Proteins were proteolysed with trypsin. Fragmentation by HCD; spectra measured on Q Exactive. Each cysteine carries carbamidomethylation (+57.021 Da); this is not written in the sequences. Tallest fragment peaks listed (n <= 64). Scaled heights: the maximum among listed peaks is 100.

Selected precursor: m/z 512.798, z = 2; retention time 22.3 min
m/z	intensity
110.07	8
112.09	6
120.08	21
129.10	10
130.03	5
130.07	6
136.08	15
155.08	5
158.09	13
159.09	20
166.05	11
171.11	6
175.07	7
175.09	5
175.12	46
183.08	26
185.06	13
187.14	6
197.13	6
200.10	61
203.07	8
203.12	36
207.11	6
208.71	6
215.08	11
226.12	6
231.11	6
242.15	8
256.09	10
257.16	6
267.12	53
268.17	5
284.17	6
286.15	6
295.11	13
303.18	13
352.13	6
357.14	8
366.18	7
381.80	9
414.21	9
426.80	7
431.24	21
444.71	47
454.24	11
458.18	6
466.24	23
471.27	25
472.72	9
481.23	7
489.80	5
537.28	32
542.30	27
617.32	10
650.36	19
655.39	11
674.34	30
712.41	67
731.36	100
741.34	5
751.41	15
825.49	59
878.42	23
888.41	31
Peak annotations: 175.12 y1 +R, 471.27 y4 +PQA, 542.30 y5 +A, 655.39 y6 +I, 712.41 y7 +G, 825.49 y8 +L, 200.10 b2 +AQ, 158.09 y1-NH3, 454.24 y4-NH3, 183.08 b2-NH3, 242.15 internal GIA, 112.09 imm(R-NH3)
Call: AQLGIAPQAR, 0.98
PTMs: none
Molecular formula: C44H77N15O13
Matched intensity: 32%
Bonds covered: 6 of 9
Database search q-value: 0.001
Precursor neutral mass: 1023.581 Da
Residues whose order the peaks leave open: A1-Q2, P7-A9